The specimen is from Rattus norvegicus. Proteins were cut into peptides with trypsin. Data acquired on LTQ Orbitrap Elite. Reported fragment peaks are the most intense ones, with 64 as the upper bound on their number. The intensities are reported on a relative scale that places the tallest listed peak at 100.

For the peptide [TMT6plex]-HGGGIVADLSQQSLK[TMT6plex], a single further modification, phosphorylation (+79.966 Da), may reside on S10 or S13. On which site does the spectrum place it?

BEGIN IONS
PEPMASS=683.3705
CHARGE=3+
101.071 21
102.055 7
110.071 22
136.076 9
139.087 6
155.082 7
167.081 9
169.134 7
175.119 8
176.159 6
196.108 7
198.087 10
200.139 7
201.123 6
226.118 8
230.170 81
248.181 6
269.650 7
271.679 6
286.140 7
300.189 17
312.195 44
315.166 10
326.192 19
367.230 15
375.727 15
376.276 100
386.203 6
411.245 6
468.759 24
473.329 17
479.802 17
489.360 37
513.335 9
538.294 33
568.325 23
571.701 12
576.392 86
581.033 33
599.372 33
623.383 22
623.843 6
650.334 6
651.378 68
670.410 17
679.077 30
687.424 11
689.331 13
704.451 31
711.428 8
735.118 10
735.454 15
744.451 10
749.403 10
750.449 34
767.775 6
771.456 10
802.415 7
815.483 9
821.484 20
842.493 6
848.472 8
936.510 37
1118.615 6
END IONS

The peptide is [TMT6plex]-HGGGIVADLS[Phospho]QQSLK[TMT6plex], with the modification on S10. y3 at 576.392 and y4 at 704.451: consistent with S10, not with S13.

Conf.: near certain, 99%
Fragment matches:
101.071: Q immonium
110.071: H immonium
201.123: SL internal
230.170: cleaved tag
269.650: b4²⁺
286.140: VAD internal
326.192: b5²⁺
367.230: b1
375.727: b6²⁺
376.276: y1
411.245: b7²⁺
468.759: b8²⁺
489.360: y2
538.294: b4
576.392: y3
623.383: a5
623.843: b11-H3PO4²⁺
651.378: b5
687.424: y4-NH3
704.451: y4
750.449: b6
815.483: y5-NH3
821.484: b7
936.510: b8
1118.615: b10-H3PO4